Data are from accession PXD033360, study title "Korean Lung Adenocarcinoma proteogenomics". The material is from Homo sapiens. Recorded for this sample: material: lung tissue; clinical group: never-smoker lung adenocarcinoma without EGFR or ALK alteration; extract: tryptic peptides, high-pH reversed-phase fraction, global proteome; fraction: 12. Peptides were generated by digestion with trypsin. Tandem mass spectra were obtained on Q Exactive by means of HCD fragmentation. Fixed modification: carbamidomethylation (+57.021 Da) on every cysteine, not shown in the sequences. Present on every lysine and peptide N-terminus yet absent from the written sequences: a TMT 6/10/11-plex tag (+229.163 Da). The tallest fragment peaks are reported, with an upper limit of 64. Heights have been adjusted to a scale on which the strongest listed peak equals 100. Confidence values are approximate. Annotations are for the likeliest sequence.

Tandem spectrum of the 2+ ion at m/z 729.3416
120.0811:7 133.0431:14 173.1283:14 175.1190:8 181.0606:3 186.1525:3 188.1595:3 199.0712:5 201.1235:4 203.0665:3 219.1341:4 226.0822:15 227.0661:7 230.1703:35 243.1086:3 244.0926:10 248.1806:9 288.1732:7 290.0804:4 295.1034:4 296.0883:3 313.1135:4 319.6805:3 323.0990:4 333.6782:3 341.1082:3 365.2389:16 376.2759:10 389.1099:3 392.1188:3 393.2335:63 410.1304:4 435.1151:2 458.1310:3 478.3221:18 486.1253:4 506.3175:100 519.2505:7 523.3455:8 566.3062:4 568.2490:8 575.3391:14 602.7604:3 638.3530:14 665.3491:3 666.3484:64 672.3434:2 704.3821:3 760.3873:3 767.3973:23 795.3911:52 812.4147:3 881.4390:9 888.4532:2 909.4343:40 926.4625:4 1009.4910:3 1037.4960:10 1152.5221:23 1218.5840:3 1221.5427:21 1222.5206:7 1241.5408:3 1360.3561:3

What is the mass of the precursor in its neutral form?
The m/z less the proton mass (1.00728), all multiplied by 2, is 1456.669 Da.

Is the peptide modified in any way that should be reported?
No, nothing to report.

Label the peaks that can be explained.
219.1341 -> y2; 393.2335 -> b1; 506.3175 -> b2; 666.3484 -> b3; 795.3911 -> b4; 909.4343 -> b5; 1037.4960 -> b6; 1152.5221 -> b7; 201.1235 -> y2-H2O; 1221.5427 -> b8-H2O; 1222.5206 -> b8-NH3; 365.2389 -> a1; 478.3221 -> a2; 638.3530 -> a3; 767.3973 -> a4; 881.4390 -> a5; 1009.4910 -> a6; 203.0665 -> DS internal; 226.0822 -> EN-H2O internal; 243.1086 -> NQ internal; 244.0926 -> EN internal; 290.0804 -> CE internal; 133.0431 -> imm. C(cam); 230.1703 -> intact tag

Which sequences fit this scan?
YICENQDSIS
Confidence: high, 99%

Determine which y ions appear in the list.
y2.